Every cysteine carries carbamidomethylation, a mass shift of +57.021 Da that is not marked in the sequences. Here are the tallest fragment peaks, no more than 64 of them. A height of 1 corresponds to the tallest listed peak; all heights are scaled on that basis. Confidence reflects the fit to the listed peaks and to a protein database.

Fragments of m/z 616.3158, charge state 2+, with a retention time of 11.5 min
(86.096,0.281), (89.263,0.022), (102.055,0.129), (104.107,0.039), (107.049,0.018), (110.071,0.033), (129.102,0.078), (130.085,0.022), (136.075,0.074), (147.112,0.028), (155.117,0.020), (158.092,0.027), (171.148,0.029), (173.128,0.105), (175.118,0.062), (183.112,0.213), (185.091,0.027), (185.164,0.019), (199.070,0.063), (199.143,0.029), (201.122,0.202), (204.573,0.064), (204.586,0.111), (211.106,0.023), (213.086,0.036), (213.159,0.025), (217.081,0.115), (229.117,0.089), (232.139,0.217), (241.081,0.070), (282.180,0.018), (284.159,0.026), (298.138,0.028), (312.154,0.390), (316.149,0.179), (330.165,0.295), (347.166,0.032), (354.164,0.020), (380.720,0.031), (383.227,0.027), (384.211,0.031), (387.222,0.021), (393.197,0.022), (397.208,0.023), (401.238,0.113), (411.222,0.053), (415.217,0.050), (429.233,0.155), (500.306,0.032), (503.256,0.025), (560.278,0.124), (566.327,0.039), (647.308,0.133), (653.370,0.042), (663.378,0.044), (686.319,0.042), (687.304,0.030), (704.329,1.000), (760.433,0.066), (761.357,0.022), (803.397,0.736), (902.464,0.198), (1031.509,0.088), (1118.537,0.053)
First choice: LSEVVGSGK[Formyl]DGR (prob. 0.90)
Modifications: formylation on K9
Calculated mass: 1230.6204 Da
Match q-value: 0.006
Source protein: Lipoamide acyltransferase component of branched-chain alpha-keto acid dehydrogenase complex, mitochondrial (Dbt, P53395)
Order taken from the database: none
Annotated peaks:
- 175.12: y1
- 232.14: y2
- 347.17: y3
- 503.26: y4
- 560.28: y5
- 647.31: y6
- 704.33: y7
- 803.40: y8
- 902.46: y9
- 1031.51: y10
- 1118.54: y11
- 201.12: b2
- 330.17: b3
- 429.23: b4
- 158.09: y1-NH3
- 686.32: y7-H2O
- 687.30: y7-NH3
- 393.20: y8-H2O 2+
- 183.11: b2-H2O
- 312.15: b3-H2O
- 411.22: b4-H2O
- 173.13: a2
- 401.24: a4
- 171.15: internal VV-CO
- 199.07: internal SE-H2O
- 199.14: internal VV
- 211.11: internal EV-H2O
- 217.08: internal SE
- 229.12: internal EV
- 298.14: internal SEV-H2O
- 316.15: internal SEV
- 415.22: internal SEVV
- 86.10: imm. L/I
- 102.06: imm. E

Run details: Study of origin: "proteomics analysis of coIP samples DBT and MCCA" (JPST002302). The sample is from Mus musculus. The sample: genotype: wild type; treatment: anti-DBT antibody pull-down. The digestion used trypsin. Data were collected with HCD fragmentation on Q Exactive.